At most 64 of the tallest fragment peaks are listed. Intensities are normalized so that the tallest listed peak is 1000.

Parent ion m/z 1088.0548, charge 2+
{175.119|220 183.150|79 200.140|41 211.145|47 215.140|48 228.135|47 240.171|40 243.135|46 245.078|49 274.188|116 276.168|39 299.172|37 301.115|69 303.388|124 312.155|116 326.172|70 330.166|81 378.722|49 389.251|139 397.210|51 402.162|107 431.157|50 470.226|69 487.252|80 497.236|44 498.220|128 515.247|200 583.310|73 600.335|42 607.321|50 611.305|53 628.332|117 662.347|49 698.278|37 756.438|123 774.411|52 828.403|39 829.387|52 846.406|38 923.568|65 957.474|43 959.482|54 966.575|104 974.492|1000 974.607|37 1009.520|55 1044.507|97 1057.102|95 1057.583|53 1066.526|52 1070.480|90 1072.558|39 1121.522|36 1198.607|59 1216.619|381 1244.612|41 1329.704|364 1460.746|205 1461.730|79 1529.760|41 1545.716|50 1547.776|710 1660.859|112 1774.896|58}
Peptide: ITDANISMLELPTNSADLTR
Probability: 50%
Alternative assignments: ITDANISMLEIPTNSADLTR (confidence 50%)
I/L variants: identical fragment masses.
Assignments (best match):
175.119	y1+
276.168	y2+
389.251	y3+
662.347	y6+
974.492	y9+
1216.619	y11+
1329.704	y12+
1460.746	y13+
1547.776	y14+
1660.859	y15+
1774.896	y16+
215.140	b2+
330.166	b3+
515.247	b5+
628.332	b6+
846.406	b8+
959.482	b9+
487.252	y4-NH3+
957.474	y9-NH3+
1198.607	y11-H2O+
1529.760	y14-H2O+
312.155	b3-H2O+
497.236	b5-H2O+
498.220	b5-NH3+
611.305	b6-NH3+
600.335	a6+
183.150	LP-CO internal
200.140	NI-CO internal
211.145	LP internal
228.135	NI internal
243.135	LE internal
299.172	ANI internal
301.115	DAN internal
402.162	TDAN internal

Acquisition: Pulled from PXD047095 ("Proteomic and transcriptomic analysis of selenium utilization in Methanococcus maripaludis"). The sample was taken from Methanococcus maripaludis. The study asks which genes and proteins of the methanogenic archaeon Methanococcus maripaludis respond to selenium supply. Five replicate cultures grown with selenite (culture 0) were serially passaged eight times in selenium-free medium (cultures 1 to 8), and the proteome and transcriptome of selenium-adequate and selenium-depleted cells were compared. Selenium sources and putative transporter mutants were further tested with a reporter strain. Conditions of this sample: strain: JJ (DSM 2067); genome: CP026606; material: cells; medium: McSe medium. The peptides result from digestion with trypsin. Fragmentation by HCD; spectra measured on Q Exactive.